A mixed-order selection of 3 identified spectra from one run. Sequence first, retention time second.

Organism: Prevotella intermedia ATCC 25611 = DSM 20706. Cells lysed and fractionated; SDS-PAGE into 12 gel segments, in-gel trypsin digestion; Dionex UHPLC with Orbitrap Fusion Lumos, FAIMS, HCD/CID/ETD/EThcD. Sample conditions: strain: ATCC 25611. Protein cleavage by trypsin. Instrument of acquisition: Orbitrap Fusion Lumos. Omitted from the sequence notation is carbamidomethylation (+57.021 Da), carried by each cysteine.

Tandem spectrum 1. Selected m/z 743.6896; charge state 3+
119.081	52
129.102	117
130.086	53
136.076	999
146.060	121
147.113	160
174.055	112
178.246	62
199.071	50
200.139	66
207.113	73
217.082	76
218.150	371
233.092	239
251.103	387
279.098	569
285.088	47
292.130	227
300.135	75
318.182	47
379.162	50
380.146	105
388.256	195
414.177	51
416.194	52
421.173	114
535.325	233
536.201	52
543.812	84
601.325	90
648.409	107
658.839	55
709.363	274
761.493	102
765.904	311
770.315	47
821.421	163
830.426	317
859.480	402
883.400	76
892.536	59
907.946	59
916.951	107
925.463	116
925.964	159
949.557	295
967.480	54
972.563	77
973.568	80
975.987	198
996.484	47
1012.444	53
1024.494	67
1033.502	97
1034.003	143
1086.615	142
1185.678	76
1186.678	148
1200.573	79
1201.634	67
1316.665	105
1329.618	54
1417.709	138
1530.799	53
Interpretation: YDTW(kyn)ELTDDHGMLIFGIAK (prob. 90%)
Peak labels:
129.10: y1-18
130.09: y1-17
136.08: imm. Y
147.11: y1
199.07: internal DT-18
200.14: y2-18
217.08: internal DT
218.15: y2
251.10: a2
279.10: b2
292.13: internal TW(kyn)
318.18: internal IFG
380.15: b3
388.26: y4
421.17: internal TW(kyn)E
535.33: y5
536.20: internal DTW(kyn)E
543.81: y10(2+)
601.33: y11(2+)
648.41: y6
658.84: y12(2+)
709.36: y13(2+)
761.49: y7
765.90: y14(2+)
821.42: y15-18(2+)
830.43: y15(2+)
892.54: y8
916.95: y16-17(2+)
925.46: y16(2+)
925.96: y16(2+) iso1
949.56: y9
967.48: y17-17(2+)
975.99: y17(2+)
1024.49: y18-18(2+)
1033.50: y18(2+)
1034.00: y18(2+) iso1
1086.62: y10
1201.63: y11
1316.67: y12
1417.71: y13
1530.80: y14
Elution time: 50.8 minutes

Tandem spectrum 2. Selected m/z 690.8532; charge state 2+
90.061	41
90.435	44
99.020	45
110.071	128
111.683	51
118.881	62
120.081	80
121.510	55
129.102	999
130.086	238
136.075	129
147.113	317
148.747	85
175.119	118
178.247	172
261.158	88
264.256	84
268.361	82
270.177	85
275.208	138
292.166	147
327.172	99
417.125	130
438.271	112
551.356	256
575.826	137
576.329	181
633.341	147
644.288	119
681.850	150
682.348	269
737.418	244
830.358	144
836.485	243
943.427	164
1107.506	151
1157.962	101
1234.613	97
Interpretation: N(deam)DADKVADIYKK (prob. 99%)
Peak labels:
129.10: y1-18
130.09: y1-17
136.08: imm. Y
147.11: y1
275.21: y2
292.17: internal YK
417.13: b4
438.27: y3
551.36: y4
575.83: y10(2+)
576.33: y10(2+) iso1
633.34: y11(2+)
644.29: b6
681.85: p-18(2+)
737.42: y6
830.36: b8
836.49: y7
Elution time: 25.2 minutes

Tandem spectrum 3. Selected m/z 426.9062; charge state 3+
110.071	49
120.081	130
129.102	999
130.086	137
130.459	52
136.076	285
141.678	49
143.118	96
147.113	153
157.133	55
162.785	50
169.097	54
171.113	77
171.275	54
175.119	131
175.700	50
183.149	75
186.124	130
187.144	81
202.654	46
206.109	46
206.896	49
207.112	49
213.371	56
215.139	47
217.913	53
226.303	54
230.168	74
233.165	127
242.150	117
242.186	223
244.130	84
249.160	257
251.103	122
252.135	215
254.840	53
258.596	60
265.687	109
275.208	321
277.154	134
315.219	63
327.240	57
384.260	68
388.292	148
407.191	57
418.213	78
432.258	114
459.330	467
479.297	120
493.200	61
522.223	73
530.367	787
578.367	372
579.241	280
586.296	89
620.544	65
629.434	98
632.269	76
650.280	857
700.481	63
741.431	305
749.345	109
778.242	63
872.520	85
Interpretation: KN(deam)YDGAVAALKK (prob. 99%)
Peak labels:
129.10: y1-18
130.09: y1-17
136.08: imm. Y
143.12: internal AV-28
147.11: y1
171.11: internal AV
230.17: y4(2+)
242.15: internal AVA
242.19: internal LK
244.13: b2
265.69: y5(2+)
275.21: y2
315.22: y6(2+)
384.26: internal AALK
388.29: y3
407.19: b3
459.33: y4
522.22: b4
530.37: y5
579.24: b5
629.43: y6
632.27: b6-18
650.28: b6
749.35: b7
872.52: y9
Elution time: 24.1 minutes